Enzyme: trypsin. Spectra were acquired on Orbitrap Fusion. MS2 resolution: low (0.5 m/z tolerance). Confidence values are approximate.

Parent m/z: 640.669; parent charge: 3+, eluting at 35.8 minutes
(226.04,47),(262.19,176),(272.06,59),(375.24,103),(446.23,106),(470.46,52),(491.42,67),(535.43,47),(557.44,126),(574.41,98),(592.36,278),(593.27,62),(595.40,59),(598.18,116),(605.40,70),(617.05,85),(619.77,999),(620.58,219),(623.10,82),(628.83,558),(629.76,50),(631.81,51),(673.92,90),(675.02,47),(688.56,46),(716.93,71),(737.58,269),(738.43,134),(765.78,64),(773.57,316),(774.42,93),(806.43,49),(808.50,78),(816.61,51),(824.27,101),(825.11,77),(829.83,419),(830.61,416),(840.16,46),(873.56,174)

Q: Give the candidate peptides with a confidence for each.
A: KIPEAEALEMAYQAISR (near certain, 99%)

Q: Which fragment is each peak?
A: y2 (262.19); y3 (375.24); y4 (446.23); y8 2+ (470.46); b9 2+ (491.42); y5 (574.41); b11 2+ (592.36); b12 2+ (673.92); y6 (737.58); y6 iso1 (738.43); b14 2+ (773.57); y7 (808.50); b15 2+ (829.83); y15 2+ (840.16); b16 2+ (873.56)

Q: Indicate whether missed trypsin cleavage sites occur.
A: Count: 1. Location: after K1.

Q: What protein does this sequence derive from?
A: Autoinducer 2 aldolase (B2M23_12995, A0AAC9QUV0), residues 229 to 245 (not unique: other genes encoding it, 1).

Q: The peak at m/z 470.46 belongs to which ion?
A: m/z 470.46 is due to y8 2+, that is, the last 8 residues (MAYQAISR), charge 2+.

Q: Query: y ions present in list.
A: y2, y3, y4, y5, y6, y7, y8 and y15.